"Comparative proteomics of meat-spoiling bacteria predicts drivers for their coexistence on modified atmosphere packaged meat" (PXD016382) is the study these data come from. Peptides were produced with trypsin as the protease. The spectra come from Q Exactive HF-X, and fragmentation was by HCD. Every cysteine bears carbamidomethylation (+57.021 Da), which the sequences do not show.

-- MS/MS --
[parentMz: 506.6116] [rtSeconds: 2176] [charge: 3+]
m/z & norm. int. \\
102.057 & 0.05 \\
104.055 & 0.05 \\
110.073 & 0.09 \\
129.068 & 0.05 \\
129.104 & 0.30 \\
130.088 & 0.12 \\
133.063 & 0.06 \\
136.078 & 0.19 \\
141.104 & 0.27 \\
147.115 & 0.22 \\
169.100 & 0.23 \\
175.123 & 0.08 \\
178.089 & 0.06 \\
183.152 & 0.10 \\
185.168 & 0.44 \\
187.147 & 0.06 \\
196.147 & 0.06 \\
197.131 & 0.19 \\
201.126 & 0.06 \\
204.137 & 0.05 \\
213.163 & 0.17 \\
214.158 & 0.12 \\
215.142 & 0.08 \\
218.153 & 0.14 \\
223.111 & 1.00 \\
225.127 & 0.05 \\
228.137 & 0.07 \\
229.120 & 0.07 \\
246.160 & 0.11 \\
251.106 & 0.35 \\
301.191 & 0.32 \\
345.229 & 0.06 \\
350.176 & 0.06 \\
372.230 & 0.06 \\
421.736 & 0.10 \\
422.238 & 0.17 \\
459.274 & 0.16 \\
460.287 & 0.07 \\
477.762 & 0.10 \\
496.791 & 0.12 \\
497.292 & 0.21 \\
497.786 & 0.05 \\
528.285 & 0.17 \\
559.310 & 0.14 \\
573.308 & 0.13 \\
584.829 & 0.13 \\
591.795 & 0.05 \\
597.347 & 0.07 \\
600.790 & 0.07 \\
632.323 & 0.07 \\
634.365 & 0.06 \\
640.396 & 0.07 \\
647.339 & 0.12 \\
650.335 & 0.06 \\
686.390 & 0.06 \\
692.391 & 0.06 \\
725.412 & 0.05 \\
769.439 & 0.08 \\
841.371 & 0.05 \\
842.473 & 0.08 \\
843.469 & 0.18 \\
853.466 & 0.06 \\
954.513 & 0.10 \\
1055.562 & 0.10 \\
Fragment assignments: 147.115 -> y1 | 218.153 -> y2 | 460.287 -> y4 | 597.347 -> y5 | 725.412 -> y6 | 853.466 -> y7 | 954.513 -> y8 | 477.762 -> y8(2+) | 1055.562 -> y9 | 528.285 -> y9(2+) | 584.829 -> y10(2+) | 634.365 -> y11(2+) | 251.106 -> b2 | 350.176 -> b3 | 129.104 -> y1-18 | 130.088 -> y1-17 | 201.126 -> y2-17 | 223.111 -> a2 | 102.057 -> imm(E) | 110.073 -> imm(H) | 136.078 -> imm(Y)
Proposed sequence: SYVLTTQQHLEAK
Match confidence: 0.99
Molecular formula: C67H108N18O22
Calculated mass: 1516.7886 Da
Protein: Dihydrofolate reductase (CNY62_05085, A0A1D2LP81)
Residues: 77-89
Neutral mass: 1516.813 Da
Stretches of unproven order: S1-Y2, L10-E11